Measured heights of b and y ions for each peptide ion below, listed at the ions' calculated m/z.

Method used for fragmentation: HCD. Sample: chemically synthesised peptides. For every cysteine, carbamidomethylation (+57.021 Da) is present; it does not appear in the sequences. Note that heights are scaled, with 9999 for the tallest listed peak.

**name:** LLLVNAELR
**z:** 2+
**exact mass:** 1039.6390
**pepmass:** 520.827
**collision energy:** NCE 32
m/z        rel. int.  ion
--------------------------------
175.119    500        y1
227.175    6498       b2
288.203    1200       y2
340.259    1500       b3
351.201    100        y6^2
407.743    100        y7^2
417.246    500        y3
488.283    900        y4
602.326    6401       y5
701.394    6601       y6
814.478    9999       y7
927.562    1100       y8

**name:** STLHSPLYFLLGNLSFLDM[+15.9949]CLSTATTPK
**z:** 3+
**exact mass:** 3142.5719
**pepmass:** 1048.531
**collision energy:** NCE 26
m/z        rel. int.  ion
--------------------------------
147.113    900        y1
244.166    9999       y2
345.213    3999       y3
439.230    1100       b4
446.261    1999       y4
450.235    500        b8^2
517.298    2099       y5
523.769    2900       b9^2
526.262    2900       b5
563.268    300        y10^2
580.311    3200       b10^2
618.346    2400       y6
636.853    2099       b11^2
665.364    1200       b12^2
677.323    1100       y12^2
705.378    5097       y7
722.385    1899       b13^2
736.399    1400       b7
750.857    1999       y13^2
778.927    6000       b14^2
794.373    700        y14^2
818.462    1700       y8
822.443    900        b15^2
895.977    600        b16^2
899.462    3100       b8
936.448    400        y17^2
952.519    400        b17^2
978.492    2800       y9
992.990    200        y18^2
1010.033   300        b18^2
1046.531   5297       b9
1125.528   2199       y10
1159.615   5800       b10
1163.566   200        b20^2
1220.108   400        b21^2
1240.555   6801       y11
1263.624   300        b22^2
1272.699   3999       b11
1309.666   300        y23^2
1329.720   1600       b12
1353.639   3300       y12
1443.763   1700       b13
1450.714   500        b26^2
1500.707   2700       y13
1556.847   1500       b14
1587.739   3701       y14
1643.879   700        b15
1790.948   400        b16
1871.888   300        y17
1904.032   400        b17

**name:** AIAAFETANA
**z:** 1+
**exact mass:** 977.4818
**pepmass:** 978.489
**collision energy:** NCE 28
m/z        rel. int.  ion
--------------------------------
185.128    1400       b2
204.098    1700       y2
256.166    7099       b3
275.135    900        y3
327.203    9999       b4
376.183    1700       y4
474.271    5000       b5
505.225    1700       y5
603.314    5297       b6
652.294    1700       y6
704.361    5200       b7
723.331    600        y7
775.398    2700       b8
794.368    300        y8
889.441    1100       b9

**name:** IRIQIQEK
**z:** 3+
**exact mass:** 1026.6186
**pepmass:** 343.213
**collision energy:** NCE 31
m/z        rel. int.  ion
--------------------------------
147.113    9999       y1
270.192    8422       b2
276.155    2632       y2
323.182    632        y5^2
383.277    3474       b3
404.214    842        y3
457.775    3369       y7^2
511.335    8315       b4
517.298    3264       y4

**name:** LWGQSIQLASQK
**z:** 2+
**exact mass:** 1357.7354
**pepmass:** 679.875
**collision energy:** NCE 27
m/z        rel. int.  ion
--------------------------------
147.113    600        y1
275.171    100        y2
300.171    3300       b2
357.192    400        b3
362.203    1200       y3
433.241    1000       y4
485.251    300        b4
546.325    800        y5
572.283    200        b5
623.333    1300       y11^2
674.383    1500       y6
787.467    1000       y7
813.425    200        b7
874.499    2600       y8
997.547    100        b9
1002.558   600        y9
1059.579   9999       y10
1245.659   400        y11

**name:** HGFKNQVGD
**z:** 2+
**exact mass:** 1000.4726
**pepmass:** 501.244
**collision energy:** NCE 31
m/z        rel. int.  ion
--------------------------------
134.045    600        y1
191.066    1999       y2
195.088    4699       b2
290.135    1899       y3
292.651    1500       b5^2
342.156    1300       b3
356.680    3501       b6^2
404.203    500        y7^2
406.214    9999       b7^2
418.193    700        y4
434.725    1899       b8^2
470.251    800        b4
532.236    600        y5
584.294    1000       b5
660.331    1000       y6
712.353    3601       b6
807.400    2400       y7
811.421    600        b7
864.421    6000       y8

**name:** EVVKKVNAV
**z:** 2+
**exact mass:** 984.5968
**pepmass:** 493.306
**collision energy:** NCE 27
m/z        rel. int.  ion
--------------------------------
118.086    1000       y1
189.123    1999       y2
229.118    6201       b2
303.166    600        y3
328.187    800        b3
329.716    400        y6^2
379.250    5400       y7^2
399.248    400        b7^2
428.784    3100       y8^2
434.766    3300       b8^2
530.330    2800       y5
584.377    400        b5
658.425    6098       y6
683.445    1200       b6
757.493    9999       y7
797.488    1100       b7
868.525    400        b8

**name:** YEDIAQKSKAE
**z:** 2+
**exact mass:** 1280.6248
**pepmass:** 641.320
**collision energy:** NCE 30
m/z        rel. int.  ion
--------------------------------
148.060    1538       y1
219.098    2307       y2
293.113    5385       b2
347.193    1153       y3
381.211    769        y7^2
408.140    9999       b3
434.225    1538       y4
437.753    769        y8^2
495.267    3462       y9^2
521.224    1153       b4
532.275    1153       b9^2
559.788    2307       y10^2
562.320    2307       y5
567.793    3845       b10^2
592.261    769        b5
690.378    2307       y6
720.320    769        b6
761.415    8075       y7
874.499    1922       y8
935.447    1153       b8
989.526    4614       y9
1063.542   769        b9
1118.569   769        y10

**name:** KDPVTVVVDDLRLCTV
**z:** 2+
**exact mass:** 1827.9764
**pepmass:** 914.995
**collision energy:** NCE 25
m/z        rel. int.  ion
--------------------------------
118.086    1100       y1
244.129    5400       b2
440.250    2600       b4
492.249    1200       y4
541.298    2099       b5
640.366    4499       b6
669.375    1400       b12^2
739.435    2400       b7
761.434    5698       y6
793.435    9999       y14^2
805.932    2500       b14^2
838.503    1800       b8
850.948    2099       y15^2
856.456    5200       b15^2
876.461    1999       y7
953.530    1700       b9
991.488    2600       y8
1068.557   4199       b10
1090.556   4699       y9
1189.625   5200       y10
1288.693   1700       y11
1389.741   1700       y12
1585.862   1300       y14

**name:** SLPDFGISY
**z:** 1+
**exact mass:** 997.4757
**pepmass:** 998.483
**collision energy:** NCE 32
m/z        rel. int.  ion
--------------------------------
182.081    959        y1
201.123    5068       b2
269.113    6987       y2
298.176    411        b3
382.197    822        y3
413.203    1233       b4
439.219    548        y4
560.271    822        b5
586.287    1918       y5
617.293    9999       b6
701.314    137        y6
730.377    822        b7
798.367    7944       y7
911.451    137        y8

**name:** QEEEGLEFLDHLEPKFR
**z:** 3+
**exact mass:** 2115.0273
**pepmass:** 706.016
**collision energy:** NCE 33
m/z        rel. int.  ion
--------------------------------
175.119    1800       y1
258.108    1400       b2
274.171    400        y4^2
322.187    600        y2
387.151    500        b3
450.282    300        y3
463.764    4199       y7^2
521.277    2300       y8^2
547.335    9999       y4
577.819    1899       y9^2
651.354    4799       y10^2
676.378    5400       y5
715.875    4499       y11^2
772.417    1700       y12^2
789.462    5200       y6
800.928    6699       y13^2
865.449    2900       y14^2
926.521    3999       y7
929.970    2199       y15^2
994.492    300        y16^2
1041.548   3100       y8
1154.632   1200       y9
1301.700   800        y10
1430.743   400        y11

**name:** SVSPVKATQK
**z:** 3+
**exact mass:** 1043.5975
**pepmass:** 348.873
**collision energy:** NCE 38
m/z        rel. int.  ion
--------------------------------
147.113    9999       y1
187.108    4731       b2
274.140    430        b3
275.171    1720       y2
376.219    3872       y3
386.240    1398       y7^2
447.256    6235       y4
575.351    7851       y5
674.420    4087       y6
771.472    752        y7

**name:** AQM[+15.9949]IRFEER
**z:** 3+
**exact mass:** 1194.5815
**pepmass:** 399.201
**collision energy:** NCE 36
m/z        rel. int.  ion
--------------------------------
175.119    8500       y1
200.103    1600       b2
304.162    9999       y2
368.690    2900       y5^2
425.233    5898       y6^2
433.204    2300       y3
498.750    1200       y7^2
562.779    500        y8^2
580.273    6298       y4